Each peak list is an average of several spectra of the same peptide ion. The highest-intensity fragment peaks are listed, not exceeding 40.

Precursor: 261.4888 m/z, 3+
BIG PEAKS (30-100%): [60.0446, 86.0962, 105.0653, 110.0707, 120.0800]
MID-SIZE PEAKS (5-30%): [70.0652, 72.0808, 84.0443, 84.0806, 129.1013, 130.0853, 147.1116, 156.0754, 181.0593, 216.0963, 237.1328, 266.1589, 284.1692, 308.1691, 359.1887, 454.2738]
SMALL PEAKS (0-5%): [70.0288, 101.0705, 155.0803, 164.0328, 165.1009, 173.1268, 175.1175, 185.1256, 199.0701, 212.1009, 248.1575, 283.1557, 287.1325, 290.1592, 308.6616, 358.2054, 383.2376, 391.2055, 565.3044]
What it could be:
#1 LSQAVHK (99%)
Elemental formula: C34H59N11O10
Backbone bonds with an ion: 4 of 6
What each peak is: 147.1116 y(1) | 284.1692 y(2) | 383.2376 y(3) | 454.2738 y(4) | 129.1013 y(1)-H2O | 130.0853 y(1)-NH3 | 266.1589 y(2)-H2O | 565.3044 y(5)-NH3 | 283.1557 y(5)-NH3 2+ | 173.1268 a(2) | 216.0963 internal SQ | 237.1328 internal VH | 287.1325 internal SQA | 308.1691 internal AVH | 60.0446 immonium S | 72.0808 immonium V | 84.0443 immonium Q-NH3 | 84.0806 immonium K-NH3 | 86.0962 immonium L/I | 101.0705 immonium Q | 110.0707 immonium H

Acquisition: Source organism: Mus musculus. Fragmented using HCD.